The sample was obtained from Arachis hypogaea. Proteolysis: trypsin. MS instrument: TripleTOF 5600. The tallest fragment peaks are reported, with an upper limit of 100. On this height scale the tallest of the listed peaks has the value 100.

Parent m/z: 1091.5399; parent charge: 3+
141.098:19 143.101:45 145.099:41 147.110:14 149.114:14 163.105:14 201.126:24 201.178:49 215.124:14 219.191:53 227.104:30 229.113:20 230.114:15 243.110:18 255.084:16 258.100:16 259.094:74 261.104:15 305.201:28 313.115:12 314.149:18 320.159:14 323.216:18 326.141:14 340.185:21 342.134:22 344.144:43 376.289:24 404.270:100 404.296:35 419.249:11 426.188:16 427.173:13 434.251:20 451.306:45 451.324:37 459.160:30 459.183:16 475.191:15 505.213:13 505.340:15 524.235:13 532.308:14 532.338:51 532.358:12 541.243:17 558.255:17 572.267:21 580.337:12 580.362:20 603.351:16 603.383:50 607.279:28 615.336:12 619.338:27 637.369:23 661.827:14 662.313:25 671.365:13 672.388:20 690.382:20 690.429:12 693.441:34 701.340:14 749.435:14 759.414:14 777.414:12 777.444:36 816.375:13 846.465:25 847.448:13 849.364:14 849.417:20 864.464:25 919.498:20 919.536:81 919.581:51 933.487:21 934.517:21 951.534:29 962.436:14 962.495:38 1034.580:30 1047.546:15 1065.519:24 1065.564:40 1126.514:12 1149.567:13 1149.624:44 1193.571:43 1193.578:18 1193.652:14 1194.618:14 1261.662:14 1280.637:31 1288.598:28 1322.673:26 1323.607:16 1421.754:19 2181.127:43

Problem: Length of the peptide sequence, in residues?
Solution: The peptide is 24 residues long.

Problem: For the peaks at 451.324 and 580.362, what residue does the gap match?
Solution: That is a gap of 129.038, so it matches glutamate (E) (residue mass 129.043).

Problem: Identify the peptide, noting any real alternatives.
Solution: [iTRAQ8plex]-VQASSSSNQEVDLDDLMDDPELEK[iTRAQ8plex] (99%)

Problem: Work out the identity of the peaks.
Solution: 451.324 -> y1; 580.362 -> y2; 693.441 -> y3; 919.536 -> y5; 1034.580 -> y6; 1280.637 -> y8; 532.338 -> b2; 603.383 -> b3; 777.444 -> b5; 864.464 -> b6; 1065.564 -> b8; 1322.673 -> b10; 672.388 -> b4-H2O; 846.465 -> b6-H2O; 847.448 -> b6-NH3; 933.487 -> b7-H2O; 1047.546 -> b8-H2O; 376.289 -> a1; 340.185 -> internal PEL; 342.134 -> internal DPE; 344.144 -> internal EVD; 459.183 -> internal SNQE; 475.191 -> internal DDLM

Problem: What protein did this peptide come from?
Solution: Thioredoxin domain-containing protein (Ahy_A10g049771, A0A445B7W4), residues 36 to 59.

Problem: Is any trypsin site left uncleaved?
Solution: None were missed.

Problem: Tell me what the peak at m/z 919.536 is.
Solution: Ion y5 is the peak at m/z 919.536: the last 5 residues (PELEK), charge 1+.